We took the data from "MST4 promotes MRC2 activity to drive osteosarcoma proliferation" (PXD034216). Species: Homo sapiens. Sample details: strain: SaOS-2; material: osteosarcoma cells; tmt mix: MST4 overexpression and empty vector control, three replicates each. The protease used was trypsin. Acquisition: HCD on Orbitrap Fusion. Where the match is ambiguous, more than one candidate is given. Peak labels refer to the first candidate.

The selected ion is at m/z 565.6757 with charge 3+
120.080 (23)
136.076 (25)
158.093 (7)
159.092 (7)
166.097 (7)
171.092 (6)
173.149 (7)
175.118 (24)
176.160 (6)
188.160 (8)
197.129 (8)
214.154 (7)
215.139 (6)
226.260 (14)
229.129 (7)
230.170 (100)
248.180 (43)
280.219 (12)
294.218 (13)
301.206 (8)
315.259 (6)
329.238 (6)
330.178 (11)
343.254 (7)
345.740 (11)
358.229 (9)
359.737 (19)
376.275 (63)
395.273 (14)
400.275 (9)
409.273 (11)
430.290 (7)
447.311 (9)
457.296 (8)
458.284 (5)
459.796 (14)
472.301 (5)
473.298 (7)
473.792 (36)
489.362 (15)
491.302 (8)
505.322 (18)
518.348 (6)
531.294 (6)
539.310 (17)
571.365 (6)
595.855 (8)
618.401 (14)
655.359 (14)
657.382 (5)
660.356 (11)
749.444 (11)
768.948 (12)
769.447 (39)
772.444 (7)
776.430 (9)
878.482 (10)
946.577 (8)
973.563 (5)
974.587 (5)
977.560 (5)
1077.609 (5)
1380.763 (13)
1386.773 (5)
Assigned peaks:
230.170 → whole tag
376.275 → y1
473.792 → b4^2
359.737 → b2^2
505.322 → y2
539.310 → b5^2
618.401 → y3
294.218 → b1^2
409.273 → b3^2
749.444 → y4
878.482 → y5
946.577 → b4
595.855 → b6^2
977.560 → y6
1077.609 → b5
Top candidate: [TMT6plex]-K[TMT6plex]MVEMLEK[TMT6plex] [99%]
PTMs: a TMT 6/10/11-plex tag on the N-terminus, a TMT 6/10/11-plex tag on K1 and a TMT 6/10/11-plex tag on K8; Molecular formula: C67[13C]12H138N13[15N]3O19S2; Calculated mass: 1694.0079 Da; Share of listed intensity explained: 39%; Backbone bonds with an ion: 7 of 7; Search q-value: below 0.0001; Organism: Homo sapiens; Observed mass: 1694.005 Da